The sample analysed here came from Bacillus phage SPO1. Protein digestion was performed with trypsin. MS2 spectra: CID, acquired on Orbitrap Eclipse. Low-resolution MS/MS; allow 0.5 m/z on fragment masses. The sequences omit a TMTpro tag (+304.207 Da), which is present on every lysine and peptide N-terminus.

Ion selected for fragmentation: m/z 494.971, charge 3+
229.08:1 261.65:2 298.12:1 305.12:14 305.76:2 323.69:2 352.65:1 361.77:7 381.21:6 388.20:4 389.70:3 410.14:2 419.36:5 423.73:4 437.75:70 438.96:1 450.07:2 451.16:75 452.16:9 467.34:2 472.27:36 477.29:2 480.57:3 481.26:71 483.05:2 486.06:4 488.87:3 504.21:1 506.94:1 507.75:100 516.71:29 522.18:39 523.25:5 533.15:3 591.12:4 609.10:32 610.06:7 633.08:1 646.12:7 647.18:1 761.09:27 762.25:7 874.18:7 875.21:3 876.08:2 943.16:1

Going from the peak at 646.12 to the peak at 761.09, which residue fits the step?
The separation is 114.97, consistent with aspartate (D) at residue mass 115.03.

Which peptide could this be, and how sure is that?
1. DIIDISAK (99%)

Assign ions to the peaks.
| m/z | ion |
|---|---|
| 507.75 | b7-H2O²⁺ |
| 451.16 | y1 |
| 481.26 | b6²⁺ |
| 437.75 | b5²⁺ |
| 522.18 | y2 |
| 472.27 | b6-H2O²⁺ |
| 609.10 | y3 |
| 516.71 | b7²⁺ |
| 761.09 | b4 |
| 305.12 | y3²⁺ |
| 452.16 | y1 13C |
| 874.18 | b5 |
| 762.25 | b4 13C |
| 361.77 | y4²⁺ |
| 646.12 | b3 |
| 610.06 | y3 13C |
| 381.21 | b4²⁺ |
| 523.25 | y2 13C |
| 591.12 | y3-H2O |
| 488.87 | precursor-H2O³⁺ |
| 533.15 | b2 |
| 875.21 | b5 13C |
| 647.18 | b3 13C |

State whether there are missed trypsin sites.
None present.

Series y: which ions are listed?
y1, y2, y3 and y4.